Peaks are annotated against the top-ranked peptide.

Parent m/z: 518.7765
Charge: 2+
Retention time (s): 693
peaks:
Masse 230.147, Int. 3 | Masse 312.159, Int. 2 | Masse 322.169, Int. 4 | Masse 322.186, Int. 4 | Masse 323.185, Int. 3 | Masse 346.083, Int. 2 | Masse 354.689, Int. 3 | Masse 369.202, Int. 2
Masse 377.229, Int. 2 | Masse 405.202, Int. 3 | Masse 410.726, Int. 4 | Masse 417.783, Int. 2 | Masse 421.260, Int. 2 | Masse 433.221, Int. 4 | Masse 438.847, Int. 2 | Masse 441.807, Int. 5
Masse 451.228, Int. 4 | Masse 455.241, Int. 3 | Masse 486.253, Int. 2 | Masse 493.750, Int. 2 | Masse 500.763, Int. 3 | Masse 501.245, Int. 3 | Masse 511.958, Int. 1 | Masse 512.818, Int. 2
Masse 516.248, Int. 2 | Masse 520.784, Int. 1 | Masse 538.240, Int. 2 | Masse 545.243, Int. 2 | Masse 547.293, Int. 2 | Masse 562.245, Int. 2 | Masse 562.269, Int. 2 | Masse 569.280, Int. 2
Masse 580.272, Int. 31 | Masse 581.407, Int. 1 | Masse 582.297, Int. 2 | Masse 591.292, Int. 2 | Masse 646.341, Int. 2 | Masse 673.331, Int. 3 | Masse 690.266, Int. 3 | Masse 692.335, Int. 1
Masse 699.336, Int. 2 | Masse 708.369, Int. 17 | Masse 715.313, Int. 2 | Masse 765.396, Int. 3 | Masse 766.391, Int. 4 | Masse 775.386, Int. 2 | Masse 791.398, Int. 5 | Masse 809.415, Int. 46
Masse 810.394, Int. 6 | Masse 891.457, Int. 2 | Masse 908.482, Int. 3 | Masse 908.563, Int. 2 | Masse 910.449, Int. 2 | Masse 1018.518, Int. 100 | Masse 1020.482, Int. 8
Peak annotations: y2 (322.186); y3 (451.228); y4 (580.272); y5 (708.369); y5(2+) (354.689); y6 (809.415); y7 (908.482); y3-H2O (433.221); y4-H2O (562.269); y6-H2O (791.398); y7-NH3 (891.457); b3-NH3 (312.159)
Matches: {"QVTKEEFR": 0.99}
Modified residues: none
Intensity explained: 37%
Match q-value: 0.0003
Protein: TolB protein (CCNA_00115, A0A0H3C2S9)
Protein's organism: Caulobacter vibrioides
Observed mass: 1035.538 Da

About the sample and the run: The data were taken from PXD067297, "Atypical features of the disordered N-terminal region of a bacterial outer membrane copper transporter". Derived from Caulobacter vibrioides NA1000. Sample details: strain: NA1000; medium: PYE. Cleaved with trypsin. The instrument used was timsTOF Pro.